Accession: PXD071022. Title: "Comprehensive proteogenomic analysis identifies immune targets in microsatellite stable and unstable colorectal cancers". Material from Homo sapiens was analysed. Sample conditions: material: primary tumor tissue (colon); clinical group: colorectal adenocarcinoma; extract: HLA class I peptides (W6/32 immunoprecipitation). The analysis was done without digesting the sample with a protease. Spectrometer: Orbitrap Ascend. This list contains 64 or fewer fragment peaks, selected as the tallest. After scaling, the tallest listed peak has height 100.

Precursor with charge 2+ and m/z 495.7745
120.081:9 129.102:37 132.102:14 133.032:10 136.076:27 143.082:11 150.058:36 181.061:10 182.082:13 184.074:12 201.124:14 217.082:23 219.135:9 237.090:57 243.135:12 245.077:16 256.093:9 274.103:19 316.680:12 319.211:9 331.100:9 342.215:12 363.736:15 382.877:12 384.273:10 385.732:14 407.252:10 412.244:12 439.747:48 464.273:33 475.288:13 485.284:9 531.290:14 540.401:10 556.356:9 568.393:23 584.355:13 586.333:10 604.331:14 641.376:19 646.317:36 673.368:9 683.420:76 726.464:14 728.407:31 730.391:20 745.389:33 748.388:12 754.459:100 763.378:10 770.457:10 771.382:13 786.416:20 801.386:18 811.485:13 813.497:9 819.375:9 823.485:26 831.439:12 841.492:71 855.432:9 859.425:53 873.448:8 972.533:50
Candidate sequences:
1) RKVAIDASM | confident, 99%
Formula: C41H75N13O13S
Calculated monoisotopic mass: 989.5328 Da
Precursor error: +1.7 ppm
Intensity explained: 36%
Bond coverage: 5 of 8
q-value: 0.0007
Source protein: Flap endonuclease 1 (FEN1, P39748)
Position in protein: 29-37
Species: Homo sapiens
Precursor neutral mass: 989.534 Da
Order not shown by the fragments: R1-V3, A4-I5
Peak assignments: 150.06 is y1, 237.09 is y2, 256.09 is internal DAS-18, 274.10 is internal DAS, 342.22 is b6^2, 384.27 is b3, 412.24 is b8-18^2, 540.40 is a5, 568.39 is b5, 683.42 is b6, 726.46 is a7, 754.46 is b7, 813.50 is a8, 823.49 is b8-18, 841.49 is b8